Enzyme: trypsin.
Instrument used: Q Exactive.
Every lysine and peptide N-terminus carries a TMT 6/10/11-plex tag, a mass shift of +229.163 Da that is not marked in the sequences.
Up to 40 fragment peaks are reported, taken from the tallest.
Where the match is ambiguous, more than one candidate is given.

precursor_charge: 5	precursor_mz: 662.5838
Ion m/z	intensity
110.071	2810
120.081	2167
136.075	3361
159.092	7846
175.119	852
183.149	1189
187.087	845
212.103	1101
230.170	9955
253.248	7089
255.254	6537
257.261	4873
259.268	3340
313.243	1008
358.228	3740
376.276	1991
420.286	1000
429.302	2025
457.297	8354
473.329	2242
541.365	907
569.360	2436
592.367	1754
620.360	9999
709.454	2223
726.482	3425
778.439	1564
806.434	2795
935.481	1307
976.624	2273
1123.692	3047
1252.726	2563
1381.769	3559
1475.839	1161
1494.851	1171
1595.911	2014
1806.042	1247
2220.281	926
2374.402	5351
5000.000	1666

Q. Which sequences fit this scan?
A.
#1 GAVYWEPNKPLTIEEFHIPRPK (99%)

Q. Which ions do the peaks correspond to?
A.
m/z 110.07: immonium H
m/z 120.08: immonium F
m/z 136.08: immonium Y
m/z 159.09: immonium W
m/z 212.10: internal PN
m/z 230.17: intact tag
m/z 358.23: b2
m/z 376.28: y1
m/z 420.29: y5 2+
m/z 429.30: a3
m/z 457.30: b3
m/z 473.33: y2
m/z 569.36: internal PNK
m/z 592.37: a4
m/z 620.36: b4
m/z 709.45: y4-NH3
m/z 726.48: y4
m/z 778.44: a5
m/z 806.43: b5
m/z 935.48: b6
m/z 976.62: y6
m/z 1123.69: y7
m/z 1252.73: y8
m/z 1381.77: y9
m/z 1494.85: y10
m/z 1595.91: y11
m/z 1806.04: y13
m/z 2374.40: y16